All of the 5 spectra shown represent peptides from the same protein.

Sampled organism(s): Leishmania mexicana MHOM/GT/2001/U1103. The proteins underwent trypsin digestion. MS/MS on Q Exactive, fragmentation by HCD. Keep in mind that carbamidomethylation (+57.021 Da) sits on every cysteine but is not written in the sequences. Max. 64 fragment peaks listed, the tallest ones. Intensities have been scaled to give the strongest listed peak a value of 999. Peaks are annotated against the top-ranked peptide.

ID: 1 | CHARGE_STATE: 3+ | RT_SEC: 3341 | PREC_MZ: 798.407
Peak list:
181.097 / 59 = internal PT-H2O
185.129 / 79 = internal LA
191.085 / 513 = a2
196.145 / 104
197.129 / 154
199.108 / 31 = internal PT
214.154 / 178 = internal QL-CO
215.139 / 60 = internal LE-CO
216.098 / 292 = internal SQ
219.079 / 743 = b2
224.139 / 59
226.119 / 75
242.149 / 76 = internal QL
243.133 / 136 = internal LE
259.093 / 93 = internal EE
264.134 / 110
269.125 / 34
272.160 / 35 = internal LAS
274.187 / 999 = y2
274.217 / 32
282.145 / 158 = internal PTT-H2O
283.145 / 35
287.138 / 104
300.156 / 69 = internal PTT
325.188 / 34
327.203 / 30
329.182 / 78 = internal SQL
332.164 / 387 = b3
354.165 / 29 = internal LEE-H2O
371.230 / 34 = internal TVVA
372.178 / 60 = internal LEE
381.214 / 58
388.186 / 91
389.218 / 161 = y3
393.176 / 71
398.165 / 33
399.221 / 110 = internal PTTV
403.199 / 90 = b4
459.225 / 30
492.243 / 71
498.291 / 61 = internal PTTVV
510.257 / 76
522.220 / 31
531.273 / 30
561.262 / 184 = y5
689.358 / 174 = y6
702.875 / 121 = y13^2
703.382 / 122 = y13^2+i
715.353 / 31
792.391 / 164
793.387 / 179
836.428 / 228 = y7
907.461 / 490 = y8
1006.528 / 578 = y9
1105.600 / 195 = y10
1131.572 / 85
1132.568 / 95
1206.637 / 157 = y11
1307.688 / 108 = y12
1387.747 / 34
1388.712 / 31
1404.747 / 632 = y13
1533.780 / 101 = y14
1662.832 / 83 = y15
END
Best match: SMLASQLEEPTTVVAFKGDDVR
Posterior probability: 0.99
Not ruled out: none in contention

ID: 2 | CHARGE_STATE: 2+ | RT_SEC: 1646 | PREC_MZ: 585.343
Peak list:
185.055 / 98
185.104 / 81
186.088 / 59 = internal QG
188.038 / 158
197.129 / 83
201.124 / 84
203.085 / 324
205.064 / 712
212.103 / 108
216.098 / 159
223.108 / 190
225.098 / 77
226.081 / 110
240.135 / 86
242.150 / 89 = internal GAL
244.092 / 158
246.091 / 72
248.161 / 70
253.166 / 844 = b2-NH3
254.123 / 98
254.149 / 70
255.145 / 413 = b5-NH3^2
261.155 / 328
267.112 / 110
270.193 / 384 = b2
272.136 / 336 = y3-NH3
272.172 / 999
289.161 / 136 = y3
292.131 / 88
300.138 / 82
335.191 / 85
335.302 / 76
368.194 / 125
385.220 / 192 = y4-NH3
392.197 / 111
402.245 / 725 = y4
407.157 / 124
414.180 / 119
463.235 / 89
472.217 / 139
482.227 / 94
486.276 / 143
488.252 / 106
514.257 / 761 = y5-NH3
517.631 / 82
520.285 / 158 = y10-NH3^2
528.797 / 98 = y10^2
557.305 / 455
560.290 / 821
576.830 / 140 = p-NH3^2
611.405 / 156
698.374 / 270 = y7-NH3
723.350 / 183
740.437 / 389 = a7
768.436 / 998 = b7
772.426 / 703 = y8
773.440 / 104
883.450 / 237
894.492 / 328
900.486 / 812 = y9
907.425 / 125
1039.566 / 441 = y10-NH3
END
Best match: IRQGALEIGGR
Posterior probability: 0.99
Not ruled out: none in contention

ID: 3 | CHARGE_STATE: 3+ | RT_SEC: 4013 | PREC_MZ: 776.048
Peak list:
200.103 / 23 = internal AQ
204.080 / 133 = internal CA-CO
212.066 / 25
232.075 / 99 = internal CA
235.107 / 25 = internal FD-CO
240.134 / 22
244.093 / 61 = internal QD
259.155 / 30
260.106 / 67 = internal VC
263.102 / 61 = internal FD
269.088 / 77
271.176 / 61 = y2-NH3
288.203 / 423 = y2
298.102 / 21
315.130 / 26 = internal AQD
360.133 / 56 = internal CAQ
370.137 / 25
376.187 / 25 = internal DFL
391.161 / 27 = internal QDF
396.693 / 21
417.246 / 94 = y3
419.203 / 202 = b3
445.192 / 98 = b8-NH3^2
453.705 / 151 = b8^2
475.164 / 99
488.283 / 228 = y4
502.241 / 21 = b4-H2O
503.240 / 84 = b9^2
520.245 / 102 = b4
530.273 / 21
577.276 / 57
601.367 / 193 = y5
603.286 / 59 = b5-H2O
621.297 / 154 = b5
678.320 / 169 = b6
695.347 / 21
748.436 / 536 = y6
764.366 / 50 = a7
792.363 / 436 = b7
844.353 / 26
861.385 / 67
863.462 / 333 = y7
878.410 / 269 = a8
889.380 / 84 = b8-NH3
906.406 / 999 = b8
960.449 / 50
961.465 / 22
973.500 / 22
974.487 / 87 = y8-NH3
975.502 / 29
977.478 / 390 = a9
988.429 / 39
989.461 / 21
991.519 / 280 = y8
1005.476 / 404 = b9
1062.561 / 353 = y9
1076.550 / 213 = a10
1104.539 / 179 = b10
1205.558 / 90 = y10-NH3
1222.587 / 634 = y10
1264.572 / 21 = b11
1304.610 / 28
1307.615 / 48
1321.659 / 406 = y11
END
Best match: RFDTTGNNVVCAQDFLAELR
Posterior probability: 0.99
Not ruled out: none in contention

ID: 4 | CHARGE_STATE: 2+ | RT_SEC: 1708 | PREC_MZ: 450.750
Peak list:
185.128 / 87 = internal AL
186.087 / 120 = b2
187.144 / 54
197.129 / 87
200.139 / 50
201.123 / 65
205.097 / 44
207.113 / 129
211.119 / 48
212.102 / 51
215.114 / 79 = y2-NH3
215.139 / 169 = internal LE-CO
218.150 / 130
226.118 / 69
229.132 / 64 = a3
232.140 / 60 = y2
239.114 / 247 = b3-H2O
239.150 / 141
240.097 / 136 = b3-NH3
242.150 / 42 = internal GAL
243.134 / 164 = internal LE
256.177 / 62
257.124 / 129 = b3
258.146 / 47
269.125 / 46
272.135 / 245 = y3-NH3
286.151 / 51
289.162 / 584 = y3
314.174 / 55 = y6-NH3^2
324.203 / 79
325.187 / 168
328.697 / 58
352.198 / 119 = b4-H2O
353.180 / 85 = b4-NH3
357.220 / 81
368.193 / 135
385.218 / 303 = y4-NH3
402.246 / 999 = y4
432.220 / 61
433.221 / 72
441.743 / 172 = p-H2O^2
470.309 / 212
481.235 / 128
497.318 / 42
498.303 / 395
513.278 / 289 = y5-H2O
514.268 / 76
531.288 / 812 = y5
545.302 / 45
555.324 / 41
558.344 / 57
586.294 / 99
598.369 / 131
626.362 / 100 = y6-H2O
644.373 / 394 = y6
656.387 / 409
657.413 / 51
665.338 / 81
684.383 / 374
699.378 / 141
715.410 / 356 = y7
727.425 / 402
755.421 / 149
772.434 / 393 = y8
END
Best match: QGALEIGGR
Posterior probability: 0.99
Not ruled out: none in contention

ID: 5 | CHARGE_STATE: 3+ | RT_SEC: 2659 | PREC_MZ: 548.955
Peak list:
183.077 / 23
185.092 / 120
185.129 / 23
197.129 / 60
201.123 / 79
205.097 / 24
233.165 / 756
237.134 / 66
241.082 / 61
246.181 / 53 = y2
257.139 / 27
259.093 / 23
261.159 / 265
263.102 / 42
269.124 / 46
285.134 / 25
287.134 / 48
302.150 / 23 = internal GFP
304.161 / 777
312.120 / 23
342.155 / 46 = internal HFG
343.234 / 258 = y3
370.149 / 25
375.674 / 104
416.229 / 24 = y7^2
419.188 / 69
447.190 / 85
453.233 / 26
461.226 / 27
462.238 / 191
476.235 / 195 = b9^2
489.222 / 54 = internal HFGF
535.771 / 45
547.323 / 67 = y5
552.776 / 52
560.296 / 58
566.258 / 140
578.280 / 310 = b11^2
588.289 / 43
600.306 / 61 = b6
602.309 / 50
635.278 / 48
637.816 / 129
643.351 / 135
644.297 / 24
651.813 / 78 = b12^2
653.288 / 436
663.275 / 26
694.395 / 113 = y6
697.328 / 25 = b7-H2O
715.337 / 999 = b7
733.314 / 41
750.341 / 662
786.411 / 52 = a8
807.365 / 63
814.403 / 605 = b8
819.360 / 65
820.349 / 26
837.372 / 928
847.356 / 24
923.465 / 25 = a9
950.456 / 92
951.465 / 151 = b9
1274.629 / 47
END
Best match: AGTVRDDVHFGFPVK
Posterior probability: 0.99
Not ruled out: none in contention
Looks chimeric with: FLSPSFDER/2 at m/z 549.27, with 261.16 (b2), 304.16 (y2), 419.19 (y3), 566.26 (y4), 653.29 (y5), 750.34 (y6), 837.37 (y7), 950.46 (y8)

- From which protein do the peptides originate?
  Uncharacterized protein (LMXM_36_3120, E9AT90).

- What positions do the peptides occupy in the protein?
  SMLASQLEEPTTVVAFKGDDVR (54-75), AGTVRDDVHFGFPVK (199-213), IRQGALEIGGR (314-324), QGALEIGGR (316-324), RFDTTGNNVVCAQDFLAELR (374-393).

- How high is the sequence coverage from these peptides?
  covered=68; length=563 residues; coverage=12%